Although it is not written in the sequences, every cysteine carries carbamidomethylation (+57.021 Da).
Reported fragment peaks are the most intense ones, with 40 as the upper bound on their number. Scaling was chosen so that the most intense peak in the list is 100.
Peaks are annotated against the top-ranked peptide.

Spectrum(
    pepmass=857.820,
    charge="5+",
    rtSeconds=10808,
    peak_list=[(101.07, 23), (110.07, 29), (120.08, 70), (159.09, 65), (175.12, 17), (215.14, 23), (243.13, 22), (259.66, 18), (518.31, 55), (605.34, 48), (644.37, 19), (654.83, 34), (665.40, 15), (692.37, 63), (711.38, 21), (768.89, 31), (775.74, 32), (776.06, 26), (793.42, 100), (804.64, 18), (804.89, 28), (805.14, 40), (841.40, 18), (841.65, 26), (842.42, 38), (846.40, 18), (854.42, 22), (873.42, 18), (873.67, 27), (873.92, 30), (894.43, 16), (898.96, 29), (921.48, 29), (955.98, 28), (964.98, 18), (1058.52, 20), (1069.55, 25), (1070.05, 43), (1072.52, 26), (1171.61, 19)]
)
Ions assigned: y1 +R at 175.12, y4 +PVF at 518.31, y4++ at 259.66, y5 +S at 605.34, y6 +S at 692.37, y7 +T at 793.42, y8 +Q at 921.48, precursor-NH3^5 at 854.42, internal EL-CO at 215.14, internal EL at 243.13, Q immonium at 101.07, H immonium at 110.07, F immonium at 120.08, W immonium at 159.09
Peptide: [Acetyl]-M[Oxidation]DASKELQVLHIDFLNQDNAVSHHTWEFQTSSPVFR
Confidence: 60%
Next best: other (40%)
Measured neutral mass: 4284.064 Da

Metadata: Species: Homo sapiens. Proteome characterization of organ-confined prostate tumors and adjacent non-malignant prostate tissue from formalin-fixed paraffin-embedded radical prostatectomy specimens, quantified against a Super-SILAC spike-in standard. This part holds six samples, each fractionated into six strong anion exchange fractions. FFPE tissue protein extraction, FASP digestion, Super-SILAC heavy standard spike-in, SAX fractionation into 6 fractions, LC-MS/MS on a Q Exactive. Conditions of this sample: material: prostate tissue, FFPE radical prostatectomy; method: Super-SILAC spike-in standard, Q Exactive; extract: whole cell protein extract, FASP digest, SAX fractionation. Proteins were subjected to digestion with trypsin. Which fragmentation method? HCD.